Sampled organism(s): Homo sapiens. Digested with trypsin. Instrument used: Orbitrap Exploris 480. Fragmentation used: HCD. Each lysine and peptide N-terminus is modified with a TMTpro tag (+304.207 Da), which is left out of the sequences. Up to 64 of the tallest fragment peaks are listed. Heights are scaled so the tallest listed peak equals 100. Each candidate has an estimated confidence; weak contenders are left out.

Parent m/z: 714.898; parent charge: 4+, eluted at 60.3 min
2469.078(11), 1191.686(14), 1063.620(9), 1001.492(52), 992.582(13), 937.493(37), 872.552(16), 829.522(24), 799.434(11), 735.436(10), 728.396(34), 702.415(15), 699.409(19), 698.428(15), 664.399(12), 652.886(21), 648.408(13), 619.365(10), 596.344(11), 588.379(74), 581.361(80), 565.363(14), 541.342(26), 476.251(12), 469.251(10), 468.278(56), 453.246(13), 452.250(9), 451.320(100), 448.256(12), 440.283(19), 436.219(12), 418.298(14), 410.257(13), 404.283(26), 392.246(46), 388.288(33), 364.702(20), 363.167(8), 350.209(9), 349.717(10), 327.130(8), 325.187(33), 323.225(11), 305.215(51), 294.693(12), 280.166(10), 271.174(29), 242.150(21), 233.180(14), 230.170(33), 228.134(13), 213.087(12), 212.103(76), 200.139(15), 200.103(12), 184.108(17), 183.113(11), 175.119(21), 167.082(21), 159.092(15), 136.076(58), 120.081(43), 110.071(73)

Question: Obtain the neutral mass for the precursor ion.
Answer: The calculation (m/z − 1.00728) × 4 returns 2855.563 Da.

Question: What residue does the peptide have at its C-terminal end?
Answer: That is lysine (K).

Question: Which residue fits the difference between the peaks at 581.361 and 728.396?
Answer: The interval measures 147.035 and matches methionine (M) with oxidation, residue mass 147.035.

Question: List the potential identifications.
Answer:
1) YLM(ox)ASDPNLQVLGAAYIQHK (high, 99%)

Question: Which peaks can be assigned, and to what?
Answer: y(1) (451.32), y(2) (588.38), y(2)(2+) (294.69), y(4) (829.52), y(5) (992.58), y(6) (1063.62), y(8) (1191.69), y(8)(2+) (596.34), y(9)(2+) (652.89), y(10)(2+) (702.42), y(14)(3+) (619.37), b(1) (468.28), b(2) (581.36), b(3) (728.40), b(4) (799.43), b(6) (1001.49), y(3)-H2O (698.43), y(3)-NH3 (699.41), y(3)-NH3(2+) (350.21), b(3)-CH4SO (664.40), b(4)-CH4SO (735.44), b(6)-CH4SO (937.49), a(1) (440.28), int. PN-CO (184.11), int. GAA (200.10), int. NL-CO (200.14), int. PN (212.10), int. DP (213.09), int. NL (228.13), int. LQ (242.15), int. PNL (325.19), int. DPN (327.13), int. GAAY (363.17), int. PNLQ (453.25), int. AYIQ (476.25), H immonium (110.07), Y immonium (136.08), cleaved tag (305.22)

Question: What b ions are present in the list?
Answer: b1, b2, b3, b4 and b6.

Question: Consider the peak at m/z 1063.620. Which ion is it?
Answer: That's y(6) at m/z 1063.620, in other words the last 6 residues (AYIQHK), charge 1+.

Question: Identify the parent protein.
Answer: Plakophilin-3 (PKP3, Q9Y446), residues 327 to 346.